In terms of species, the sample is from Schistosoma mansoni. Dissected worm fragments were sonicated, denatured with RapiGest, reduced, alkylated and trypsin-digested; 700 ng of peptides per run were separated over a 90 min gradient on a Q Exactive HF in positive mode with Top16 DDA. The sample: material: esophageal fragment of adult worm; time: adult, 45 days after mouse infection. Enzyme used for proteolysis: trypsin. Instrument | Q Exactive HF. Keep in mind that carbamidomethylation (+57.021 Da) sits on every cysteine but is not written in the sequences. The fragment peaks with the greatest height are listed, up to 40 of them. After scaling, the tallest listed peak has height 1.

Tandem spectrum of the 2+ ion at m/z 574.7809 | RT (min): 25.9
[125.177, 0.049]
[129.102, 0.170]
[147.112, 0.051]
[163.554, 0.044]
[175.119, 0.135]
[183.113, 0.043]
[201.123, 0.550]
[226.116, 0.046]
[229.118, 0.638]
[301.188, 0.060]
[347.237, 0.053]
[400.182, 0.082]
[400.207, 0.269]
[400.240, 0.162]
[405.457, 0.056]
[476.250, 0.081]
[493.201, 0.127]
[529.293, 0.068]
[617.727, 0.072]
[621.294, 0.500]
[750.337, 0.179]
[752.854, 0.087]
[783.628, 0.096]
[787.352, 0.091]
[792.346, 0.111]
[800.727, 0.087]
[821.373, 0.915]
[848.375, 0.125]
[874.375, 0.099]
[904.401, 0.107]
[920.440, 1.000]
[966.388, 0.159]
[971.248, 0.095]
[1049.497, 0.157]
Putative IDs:
#1 VEVAEPSNPGK, carrying a sodium ion in place of a proton (+21.982 Da) at an undetermined site, 90%
Measured neutral mass: 1147.547 Da
Interpreted peaks: 129.10 y1-H2O | 147.11 y1 | 201.12 a2 | 229.12 b2 | 301.19 y3 | 750.34 y7 | 821.37 y8 | 848.38 b8 | 920.44 y9 | 1049.50 y10